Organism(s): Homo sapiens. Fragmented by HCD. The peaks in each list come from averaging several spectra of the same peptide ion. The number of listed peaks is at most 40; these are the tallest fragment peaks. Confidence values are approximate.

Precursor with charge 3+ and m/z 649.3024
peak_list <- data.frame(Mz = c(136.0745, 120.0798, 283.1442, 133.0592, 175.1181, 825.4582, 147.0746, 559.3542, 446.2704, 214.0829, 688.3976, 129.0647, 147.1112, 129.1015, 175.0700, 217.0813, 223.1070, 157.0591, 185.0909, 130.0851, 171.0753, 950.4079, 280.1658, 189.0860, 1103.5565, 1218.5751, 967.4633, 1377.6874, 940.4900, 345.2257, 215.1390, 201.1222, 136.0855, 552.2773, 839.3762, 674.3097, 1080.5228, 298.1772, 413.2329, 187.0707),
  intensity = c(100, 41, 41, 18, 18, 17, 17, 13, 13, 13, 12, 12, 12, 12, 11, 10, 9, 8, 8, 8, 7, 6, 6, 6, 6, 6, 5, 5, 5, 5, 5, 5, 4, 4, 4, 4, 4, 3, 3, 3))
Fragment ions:
y1 175.12
y3 345.23
y4 446.27
y5 559.35
y6 688.40
y7 825.46
y7^2 413.23
a2 283.14
internal ST-H2O 171.08
internal ST 189.09
internal IT 215.14
immonium F 120.08
immonium Y 136.07
Top candidate: YFSTTEDYNHEITGLR
Probability: 0.90
Could also be: -
Molecular formula: C86H124N22O30 | Monoisotopic mass: 1944.8854 Da | Explained intensity: 58% | Backbone bonds with an ion: 6 of 15 | Order taken from the database: Y1-N9, G14-L15